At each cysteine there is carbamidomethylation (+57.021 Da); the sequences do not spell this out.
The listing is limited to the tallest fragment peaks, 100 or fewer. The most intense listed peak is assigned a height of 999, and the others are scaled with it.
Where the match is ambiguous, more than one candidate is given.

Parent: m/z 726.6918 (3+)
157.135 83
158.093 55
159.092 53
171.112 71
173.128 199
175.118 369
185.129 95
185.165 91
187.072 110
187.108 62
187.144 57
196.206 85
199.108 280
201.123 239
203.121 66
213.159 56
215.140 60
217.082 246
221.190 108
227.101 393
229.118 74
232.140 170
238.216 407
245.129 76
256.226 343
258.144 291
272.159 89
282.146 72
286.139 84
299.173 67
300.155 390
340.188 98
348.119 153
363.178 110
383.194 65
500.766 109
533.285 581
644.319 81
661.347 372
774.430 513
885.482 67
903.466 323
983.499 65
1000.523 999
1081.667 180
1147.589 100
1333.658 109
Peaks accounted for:
1000.523 y9
533.285 y5
774.430 y7
227.101 PE internal
300.155 b3
661.347 y6
175.118 y1
903.466 y8
199.108 PE-CO internal
217.082 SE internal
201.123 DL-CO internal
232.140 y2
187.072 b2
363.178 y3
500.766 y9(2+)
1333.658 y12
1147.589 y10
340.188 PEL internal
185.165 LV-CO internal
272.159 a3
286.139 VGE internal
644.319 y6-NH3
245.129 FP internal
229.118 DL internal
282.146 b3-H2O
171.112 GL internal
299.173 LQG internal
983.499 y9-NH3
187.108 VS internal
213.159 LV internal
158.093 y1-NH3
Peptide call: ADLVSEMVGEFPELQGLMGR
Confidence in the match: firm, 99%
Modified residues: none
Precursor mass error: +1.8 ppm
Explained intensity: 74%
Backbone bonds with an ion: 12 of 19

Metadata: The sample was taken from Hyphomicrobium sp. MC8b. Recorded for this sample: strain: MC8b; material: cells; medium: mineral minimal medium; time: exponential phase; genome: PRJEB40967. Digestion: trypsin. The spectra were recorded on Q Exactive HF.